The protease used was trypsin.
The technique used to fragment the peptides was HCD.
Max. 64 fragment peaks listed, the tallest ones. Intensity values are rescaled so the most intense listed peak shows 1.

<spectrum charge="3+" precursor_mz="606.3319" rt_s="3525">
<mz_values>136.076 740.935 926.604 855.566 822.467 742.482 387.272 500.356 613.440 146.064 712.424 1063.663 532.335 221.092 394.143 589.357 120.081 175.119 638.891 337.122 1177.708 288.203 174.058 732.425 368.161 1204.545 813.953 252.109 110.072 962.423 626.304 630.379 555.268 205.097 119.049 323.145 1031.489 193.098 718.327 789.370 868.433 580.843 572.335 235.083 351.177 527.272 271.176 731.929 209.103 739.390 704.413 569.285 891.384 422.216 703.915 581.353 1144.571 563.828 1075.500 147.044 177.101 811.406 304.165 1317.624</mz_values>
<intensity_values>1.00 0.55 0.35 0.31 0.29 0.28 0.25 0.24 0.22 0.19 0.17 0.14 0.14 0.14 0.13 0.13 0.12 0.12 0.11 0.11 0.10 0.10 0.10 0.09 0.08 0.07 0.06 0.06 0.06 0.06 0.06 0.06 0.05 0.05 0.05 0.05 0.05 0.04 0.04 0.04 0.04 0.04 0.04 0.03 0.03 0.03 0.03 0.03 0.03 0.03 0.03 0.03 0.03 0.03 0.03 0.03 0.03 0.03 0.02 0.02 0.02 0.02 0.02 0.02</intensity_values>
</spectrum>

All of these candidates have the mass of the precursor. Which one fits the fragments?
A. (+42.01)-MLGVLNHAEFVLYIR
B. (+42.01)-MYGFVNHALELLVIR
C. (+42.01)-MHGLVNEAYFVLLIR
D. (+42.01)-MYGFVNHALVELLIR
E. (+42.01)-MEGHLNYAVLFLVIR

It is B, (+42.01)-MYGFVNHALELLVIR. Matched b and y ions per candidate: 4 for A, 24 for B, 6 for C, 19 for D and 7 for E.

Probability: 99%
Matched peaks: 175.119: y1+, 288.203: y2+, 387.272: y3+, 500.356: y4+, 613.440: y5+, 742.482: y6+, 855.566: y7+, 926.604: y8+, 1063.663: y9+, 532.335: y9++, 1177.708: y10+, 589.357: y10++, 638.891: y11++, 712.424: y12++, 740.935: y13++, 822.467: y14++, 174.058: b1+, 337.122: b2+, 394.143: b3+, 891.384: b7+, 962.423: b8+, 1075.500: b9+, 1204.545: b10+, 1317.624: b11+, 271.176: y2-NH3+, 580.843: y10-NH3++, 630.379: y11-NH3++, 703.915: y12-NH3++, 731.929: y13-H2O++, 732.425: y13-NH3++, 813.953: y14-NH3++, 146.064: a1+, 177.101: internal GF-CO, 193.098: internal YG-CO, 205.097: internal GF, 209.103: internal HA, 221.092: internal YG, 252.109: internal NH, 304.165: internal GFV, 323.145: internal NHA, 351.177: internal VNH, 368.161: internal YGF, 422.216: internal VNHA, 110.072: imm H, 120.081: imm F, 136.076: imm Y, 704.413: y12-NH3++ isotope